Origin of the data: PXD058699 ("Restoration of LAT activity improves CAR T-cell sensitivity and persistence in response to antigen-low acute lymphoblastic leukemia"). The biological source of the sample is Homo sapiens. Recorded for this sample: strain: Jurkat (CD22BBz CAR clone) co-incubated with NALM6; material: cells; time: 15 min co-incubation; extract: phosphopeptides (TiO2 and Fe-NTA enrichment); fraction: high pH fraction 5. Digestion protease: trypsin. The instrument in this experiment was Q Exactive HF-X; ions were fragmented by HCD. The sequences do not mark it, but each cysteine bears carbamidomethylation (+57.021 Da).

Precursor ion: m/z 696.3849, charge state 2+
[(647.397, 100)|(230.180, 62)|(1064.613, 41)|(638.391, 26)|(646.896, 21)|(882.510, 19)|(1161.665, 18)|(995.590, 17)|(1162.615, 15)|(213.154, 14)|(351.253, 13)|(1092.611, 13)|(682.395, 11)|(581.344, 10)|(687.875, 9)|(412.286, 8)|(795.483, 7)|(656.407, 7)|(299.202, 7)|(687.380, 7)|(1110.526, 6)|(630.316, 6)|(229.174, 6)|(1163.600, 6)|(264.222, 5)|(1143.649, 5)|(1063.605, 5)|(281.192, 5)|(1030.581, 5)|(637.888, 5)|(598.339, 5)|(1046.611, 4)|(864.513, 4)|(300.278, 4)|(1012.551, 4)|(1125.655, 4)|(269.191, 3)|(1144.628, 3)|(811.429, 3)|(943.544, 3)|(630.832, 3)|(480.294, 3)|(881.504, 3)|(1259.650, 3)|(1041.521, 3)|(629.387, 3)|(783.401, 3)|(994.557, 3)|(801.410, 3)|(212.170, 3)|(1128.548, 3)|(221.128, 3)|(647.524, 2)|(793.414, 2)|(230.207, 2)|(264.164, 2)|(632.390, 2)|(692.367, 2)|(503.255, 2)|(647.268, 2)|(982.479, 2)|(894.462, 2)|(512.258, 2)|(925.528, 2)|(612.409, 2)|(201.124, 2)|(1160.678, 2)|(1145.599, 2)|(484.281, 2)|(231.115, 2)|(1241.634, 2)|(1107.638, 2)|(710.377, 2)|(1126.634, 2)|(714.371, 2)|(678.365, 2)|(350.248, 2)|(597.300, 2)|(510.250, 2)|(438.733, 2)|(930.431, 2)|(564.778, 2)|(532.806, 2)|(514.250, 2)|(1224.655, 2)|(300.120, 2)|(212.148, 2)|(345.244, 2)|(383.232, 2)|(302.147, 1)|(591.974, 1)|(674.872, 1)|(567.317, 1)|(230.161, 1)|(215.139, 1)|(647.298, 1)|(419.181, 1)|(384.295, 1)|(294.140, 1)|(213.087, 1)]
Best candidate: K(+4)PS(ph)ISITTESLK(+4)
How sure: 99%
Runners-up: none
Bonds covered: 11 of 11 | From protein: Apoptotic chromatin condensation inducer in the nucleus (ACIN1, Q9UKV3) | Taxon: Homo sapiens | Measured neutral mass: 1390.755 Da
Assigned peaks: 201.12: IS internal | 212.17: b2-H2O | 213.15: b2-NH3 | 215.14: IT internal | 230.18: b2 | 264.22: y2 | 299.20: b3-H3PO4 | 351.25: y3 | 412.29: b4-H3PO4 | 480.29: y4 | 512.26: b9-H2O++ | 532.81: y10-H3PO4++ | 564.78: b10++ | 581.34: y5 | 597.30: b5 | 612.41: b6-H3PO4 | 630.32: y11++ | 647.40: parent-H3PO4++ | 682.40: y6 | 687.38: parent-H2O++ | 687.88: parent-NH3++ | 692.37: b6-H2O | 710.38: b6 | 793.41: b7-H2O | 795.48: y7 | 811.43: b7 | 864.51: y8-H2O | 882.51: y8 | 894.46: b8-H2O | 943.54: b9-H3PO4 | 995.59: y9 | 1030.58: b10-H3PO4 | 1041.52: b9 | 1064.61: y10-H3PO4 | 1110.53: b10-H2O | 1128.55: b10 | 1143.65: b11-H3PO4 | 1161.67: y11-H3PO4 | 1241.63: b11 | 1259.65: y11